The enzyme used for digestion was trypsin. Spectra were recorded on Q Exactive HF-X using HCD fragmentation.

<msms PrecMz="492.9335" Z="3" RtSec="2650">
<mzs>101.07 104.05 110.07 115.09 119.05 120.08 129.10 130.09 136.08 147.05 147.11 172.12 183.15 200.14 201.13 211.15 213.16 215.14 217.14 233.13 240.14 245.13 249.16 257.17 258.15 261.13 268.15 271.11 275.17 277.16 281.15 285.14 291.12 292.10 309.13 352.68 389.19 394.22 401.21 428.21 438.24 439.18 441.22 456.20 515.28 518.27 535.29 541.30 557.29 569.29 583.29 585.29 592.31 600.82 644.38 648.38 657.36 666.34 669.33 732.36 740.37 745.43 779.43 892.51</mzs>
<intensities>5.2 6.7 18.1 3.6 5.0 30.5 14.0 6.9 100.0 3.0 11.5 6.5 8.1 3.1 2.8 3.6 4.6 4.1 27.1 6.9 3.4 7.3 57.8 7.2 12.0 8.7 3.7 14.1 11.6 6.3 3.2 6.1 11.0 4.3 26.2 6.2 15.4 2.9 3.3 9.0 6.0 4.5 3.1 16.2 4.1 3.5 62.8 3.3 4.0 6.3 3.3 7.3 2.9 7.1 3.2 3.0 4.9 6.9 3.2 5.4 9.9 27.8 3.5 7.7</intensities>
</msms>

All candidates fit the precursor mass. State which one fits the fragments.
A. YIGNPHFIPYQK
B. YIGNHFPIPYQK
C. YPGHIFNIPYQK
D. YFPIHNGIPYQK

YIGNHFPIPYQK, option B.

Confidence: 0.99
Peaks accounted for:
* 101.07 = immonium Q
* 110.07 = immonium H
* 120.08 = immonium F
* 129.10 = y1-18
* 130.09 = y1-17
* 136.08 = immonium Y
* 147.11 = y1
* 183.15 = int(PI-28)
* 211.15 = int(PI)
* 233.13 = int(PY-28)
* 249.16 = a2
* 257.17 = y2-18
* 258.15 = y2-17
* 261.13 = int(PY)
* 268.15 = y4^2+
* 275.17 = y2
* 277.16 = b2
* 285.14 = int(HF)
* 309.13 = int(GNH)
* 389.19 = int(PYQ)
* 438.24 = y7-17^2+
* 456.20 = int(GNHF)
* 515.28 = y8^2+
* 518.27 = y4-17
* 535.29 = y4
* 557.29 = a5
* 585.29 = b5
* 592.31 = y10-17^2+
* 600.82 = y10^2+
* 648.38 = y5
* 657.36 = y11^2+
* 732.36 = b6
* 745.43 = y6
* 892.51 = y7